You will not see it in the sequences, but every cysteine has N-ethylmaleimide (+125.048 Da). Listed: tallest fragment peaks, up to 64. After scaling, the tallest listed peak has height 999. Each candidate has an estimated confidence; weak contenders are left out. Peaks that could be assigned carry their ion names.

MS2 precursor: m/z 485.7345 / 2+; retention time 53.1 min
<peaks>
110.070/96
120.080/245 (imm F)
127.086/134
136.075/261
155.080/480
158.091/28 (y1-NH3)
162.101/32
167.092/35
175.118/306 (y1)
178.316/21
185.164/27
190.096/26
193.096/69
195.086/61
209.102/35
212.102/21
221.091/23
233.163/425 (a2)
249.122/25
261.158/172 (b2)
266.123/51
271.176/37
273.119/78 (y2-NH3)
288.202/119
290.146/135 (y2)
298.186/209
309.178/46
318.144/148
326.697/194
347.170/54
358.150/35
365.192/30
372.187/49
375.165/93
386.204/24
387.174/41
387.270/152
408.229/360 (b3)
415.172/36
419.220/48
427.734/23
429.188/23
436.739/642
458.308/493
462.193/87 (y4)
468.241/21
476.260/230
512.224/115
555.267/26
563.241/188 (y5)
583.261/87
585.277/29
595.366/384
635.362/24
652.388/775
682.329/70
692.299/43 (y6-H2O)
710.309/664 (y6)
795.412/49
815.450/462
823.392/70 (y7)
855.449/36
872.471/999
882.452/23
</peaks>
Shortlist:
1. FLFTGDDR [secure]
Modifications: none
Formula: C44H63N11O14
Calculated mass: 969.4556 Da
Error: -1.2 ppm
Intensity explained: 28%
Cleavages seen: 6 of 7

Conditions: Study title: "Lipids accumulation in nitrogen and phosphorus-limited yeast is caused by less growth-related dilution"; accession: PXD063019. Species in the dataset: Yarrowia lipolytica and Rhodotorula toruloides. Recorded for this sample: strain: IFO0880; material: cells; method: label-free data-dependent acquisition, Orbitrap Fusion Lumos. The peptides come from proteins digested with trypsin. Fragmentation | HCD.